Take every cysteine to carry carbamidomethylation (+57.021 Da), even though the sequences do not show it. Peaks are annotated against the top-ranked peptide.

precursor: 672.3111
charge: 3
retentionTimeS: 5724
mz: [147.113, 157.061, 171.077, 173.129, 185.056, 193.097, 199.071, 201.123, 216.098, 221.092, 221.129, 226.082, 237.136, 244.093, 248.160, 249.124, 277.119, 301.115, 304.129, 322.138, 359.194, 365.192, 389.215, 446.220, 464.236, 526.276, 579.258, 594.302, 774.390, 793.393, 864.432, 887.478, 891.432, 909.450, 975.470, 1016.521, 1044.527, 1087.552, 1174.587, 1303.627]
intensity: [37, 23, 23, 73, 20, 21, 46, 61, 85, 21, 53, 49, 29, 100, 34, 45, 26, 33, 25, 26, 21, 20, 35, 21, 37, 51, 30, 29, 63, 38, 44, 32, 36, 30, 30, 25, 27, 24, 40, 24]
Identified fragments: 147.113 = y(1); 389.215 = y(3); 526.276 = y(4); 774.390 = y(6); 887.478 = y(7); 1016.521 = y(8); 1087.552 = y(9); 1174.587 = y(10); 1303.627 = y(11); 244.093 = b(2); 301.115 = b(3); 226.082 = b(2)-H2O; 216.098 = a(2); 193.097 = internal GY-CO; 221.092 = internal GY; 221.129 = internal TF-CO; 249.124 = internal TF; 277.119 = internal FE; 304.129 = internal GYT-H2O; 322.138 = internal GYT
Peptide call: NEGYTFESAEITFHNQK - very high
Modified residues: none
Chemical formula: C89H127N23O31
Mass error: +2.3 ppm
Matched intensity: 55%
Source protein: IBR domain-containing protein (CELE_F14F9.4, Q9GUC8)
Position in protein: 342-358
Taxon: Caenorhabditis elegans
Order not shown by the fragments: N1-E2, Y4-F6, T12-F13, N15-Q16
Further peaks fit a co-eluting peptide: VHQQTIDSIQATLDSETK [z=3] - 237.136 = b(2); 248.160 = y(2); 365.192 = b(3); 464.236 = y(4); 594.302 = b(5); 793.393 = y(7); 864.432 = y(8)

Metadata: The study covers Caenorhabditis elegans and Homo sapiens. Proteins were cut into peptides with trypsin. For these measurements the instrument was Q Exactive HF and fragmentation was done by HCD.